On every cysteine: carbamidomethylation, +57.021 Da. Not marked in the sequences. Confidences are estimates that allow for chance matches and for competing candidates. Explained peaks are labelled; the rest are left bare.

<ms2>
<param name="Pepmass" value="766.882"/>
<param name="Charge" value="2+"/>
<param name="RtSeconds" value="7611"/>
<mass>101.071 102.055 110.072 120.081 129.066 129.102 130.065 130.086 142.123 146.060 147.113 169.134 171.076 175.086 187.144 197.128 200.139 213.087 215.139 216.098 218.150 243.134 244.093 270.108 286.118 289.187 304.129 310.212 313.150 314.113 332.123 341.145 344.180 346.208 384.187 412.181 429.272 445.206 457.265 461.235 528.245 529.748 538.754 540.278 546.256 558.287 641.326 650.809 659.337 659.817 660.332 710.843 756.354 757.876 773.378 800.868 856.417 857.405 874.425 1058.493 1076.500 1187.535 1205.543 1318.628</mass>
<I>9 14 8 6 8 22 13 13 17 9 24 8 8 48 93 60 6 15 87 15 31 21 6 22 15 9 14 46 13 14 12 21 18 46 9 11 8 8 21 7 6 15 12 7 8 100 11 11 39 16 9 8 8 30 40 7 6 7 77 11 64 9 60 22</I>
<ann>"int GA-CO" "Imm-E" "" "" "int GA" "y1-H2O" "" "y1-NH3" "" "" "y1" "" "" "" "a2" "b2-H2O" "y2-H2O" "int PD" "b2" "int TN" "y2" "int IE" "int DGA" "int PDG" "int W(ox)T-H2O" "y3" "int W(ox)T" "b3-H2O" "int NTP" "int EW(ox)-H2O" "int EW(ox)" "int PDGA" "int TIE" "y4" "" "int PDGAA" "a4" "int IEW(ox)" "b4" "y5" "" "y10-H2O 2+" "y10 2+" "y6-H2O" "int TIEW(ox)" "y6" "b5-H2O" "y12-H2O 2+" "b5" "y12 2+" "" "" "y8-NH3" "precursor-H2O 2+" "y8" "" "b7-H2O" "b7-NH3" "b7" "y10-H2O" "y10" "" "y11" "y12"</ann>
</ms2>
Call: ITIEW(ox)TNTPDGAAK (prob. 0.75)
Observed mass: 1531.749 Da

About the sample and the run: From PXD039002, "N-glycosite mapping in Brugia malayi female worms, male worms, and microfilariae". The sample under study is from Brugia malayi. Conditions of this sample: material: whole worms; time: adult male; treatment: PNGase F deglycosylation in 18O water; extract: total tryptic peptides (no enrichment). The proteins had been digested by trypsin. Measured on Q Exactive.